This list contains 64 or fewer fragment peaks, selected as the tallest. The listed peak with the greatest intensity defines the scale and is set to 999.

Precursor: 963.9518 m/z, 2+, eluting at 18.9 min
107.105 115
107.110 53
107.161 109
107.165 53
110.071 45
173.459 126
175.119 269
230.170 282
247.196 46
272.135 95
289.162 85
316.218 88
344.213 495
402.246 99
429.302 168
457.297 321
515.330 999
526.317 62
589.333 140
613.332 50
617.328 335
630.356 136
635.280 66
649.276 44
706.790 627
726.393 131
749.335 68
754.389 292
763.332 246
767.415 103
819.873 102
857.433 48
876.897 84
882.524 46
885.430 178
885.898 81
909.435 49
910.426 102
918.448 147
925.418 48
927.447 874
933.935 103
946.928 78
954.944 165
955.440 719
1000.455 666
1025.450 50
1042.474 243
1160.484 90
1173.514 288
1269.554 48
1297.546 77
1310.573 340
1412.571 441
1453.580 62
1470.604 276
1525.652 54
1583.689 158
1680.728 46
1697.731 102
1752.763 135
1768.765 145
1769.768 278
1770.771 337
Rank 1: (+229.16)-NLC(+57.02)HMDC(+57.02)HDLLNR, secure, 99%
Modified residues: a TMT 6/10/11-plex tag on the N-terminus, carbamidomethylation on C3 and carbamidomethylation on C7
Error: +1.5 ppm
Matched intensity: 82%
From protein: Sperm acrosome-associated protein 5 (SPACA5, Q96QH8)
Protein positions: 94-106
Organism: Homo sapiens
Measured neutral mass: 1925.889 Da
Order taken from the database: none
Assigned peaks:
110.071,imm H
175.119,y1
230.170,whole tag
272.135,y2-NH3
289.162,y2
316.218,a1
344.213,b1
402.246,y3
429.302,a2
457.297,b2
515.330,y4
589.333,a3
613.332,y5-NH3
617.328,b3
630.356,y5
649.276,b8++
706.790,b9++
726.393,a4
754.389,b4
763.332,b10++
767.415,y6
819.873,b11++
857.433,a5
876.897,b12++
885.430,b5
909.435,y7-H2O
910.426,y7-NH3
927.447,y7
954.944,precursor-H2O++
955.440,precursor-NH3++
1000.455,b6
1025.450,y8-NH3
1042.474,y8
1160.484,b7
1173.514,y9
1269.554,a8
1297.546,b8
1310.573,y10
1412.571,b9
1453.580,y11-NH3
1470.604,y11
1525.652,b10
1583.689,y12

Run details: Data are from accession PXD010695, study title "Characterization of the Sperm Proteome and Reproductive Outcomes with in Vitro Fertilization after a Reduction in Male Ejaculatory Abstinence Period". Origin (species): Homo sapiens. Proteolytic enzyme: trypsin. Data were collected with HCD fragmentation on Orbitrap Fusion.